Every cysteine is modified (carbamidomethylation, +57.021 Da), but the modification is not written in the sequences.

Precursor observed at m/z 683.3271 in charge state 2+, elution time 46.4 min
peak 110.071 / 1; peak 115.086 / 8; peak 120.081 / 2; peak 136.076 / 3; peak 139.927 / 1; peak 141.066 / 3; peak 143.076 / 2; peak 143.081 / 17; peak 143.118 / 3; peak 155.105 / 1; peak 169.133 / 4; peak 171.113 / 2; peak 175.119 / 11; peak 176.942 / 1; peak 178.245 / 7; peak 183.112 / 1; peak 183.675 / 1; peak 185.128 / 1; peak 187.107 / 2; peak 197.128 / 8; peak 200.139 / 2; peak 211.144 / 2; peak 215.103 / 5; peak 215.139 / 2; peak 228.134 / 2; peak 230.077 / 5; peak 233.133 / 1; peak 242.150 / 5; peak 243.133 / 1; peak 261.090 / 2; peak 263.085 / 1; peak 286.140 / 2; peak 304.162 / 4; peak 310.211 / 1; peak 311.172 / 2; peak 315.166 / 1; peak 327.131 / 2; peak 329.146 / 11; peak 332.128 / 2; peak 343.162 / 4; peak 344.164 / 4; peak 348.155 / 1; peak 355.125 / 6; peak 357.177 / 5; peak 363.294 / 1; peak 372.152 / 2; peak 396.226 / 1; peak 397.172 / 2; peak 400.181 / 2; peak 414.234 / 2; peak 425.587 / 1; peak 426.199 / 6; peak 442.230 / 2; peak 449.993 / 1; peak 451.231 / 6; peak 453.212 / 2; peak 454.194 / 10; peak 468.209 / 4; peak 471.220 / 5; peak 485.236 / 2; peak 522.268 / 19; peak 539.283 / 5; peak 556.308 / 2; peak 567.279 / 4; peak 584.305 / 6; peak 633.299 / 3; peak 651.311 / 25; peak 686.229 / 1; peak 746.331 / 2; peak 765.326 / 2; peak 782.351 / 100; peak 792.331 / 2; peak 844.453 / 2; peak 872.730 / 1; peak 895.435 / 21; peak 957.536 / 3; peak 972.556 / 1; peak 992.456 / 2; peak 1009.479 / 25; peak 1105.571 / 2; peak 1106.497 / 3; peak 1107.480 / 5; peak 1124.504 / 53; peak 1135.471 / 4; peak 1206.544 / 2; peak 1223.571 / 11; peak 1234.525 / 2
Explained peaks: a2+ at 115.09, imm. F at 120.08, b2+ at 143.08, AV-CO internal at 143.12, AV internal at 171.11, y1+ at 175.12, VS[+27.9949]-CO internal at 187.11, NI-CO internal at 200.14, VS[+27.9949] internal at 215.10, NI internal at 228.13, S[+27.9949]N internal at 230.08, b3+ at 242.15, ME internal at 261.09, AVS[+27.9949] internal at 286.14, y2+ at 304.16, VS[+27.9949]N internal at 329.15, MEA internal at 332.13, S[+27.9949]NI internal at 343.16, EAF internal at 348.16, b4+ at 357.18, AVS[+27.9949]N internal at 400.18, VS[+27.9949]NI internal at 442.23, y3+ at 451.23, b5-H2O+ at 453.21, b5-NH3+ at 454.19, b5+ at 471.22, y4+ at 522.27, a6+ at 556.31, b6-NH3+ at 567.28, b6+ at 584.31, y5-H2O+ at 633.30, y5+ at 651.31, y6-NH3+ at 765.33, y6+ at 782.35, y7+ at 895.44, y8-NH3+ at 992.46, y8+ at 1009.48, y9-H2O+ at 1106.50, y9-NH3+ at 1107.48, y9+ at 1124.50, y10-NH3+ at 1206.54, y10+ at 1223.57
Best candidate: AAVS[+27.9949]NIMEAFER (high, 90%)
Mods: formylation on S4; Share of listed intensity explained: 79%; Backbone bonds with an ion: 10 of 11; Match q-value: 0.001

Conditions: Sample species: Prevotella intermedia ATCC 25611 = DSM 20706. Sample details: strain: ATCC 25611. The peptides come from proteins digested with trypsin. Recorded on Orbitrap Fusion Lumos.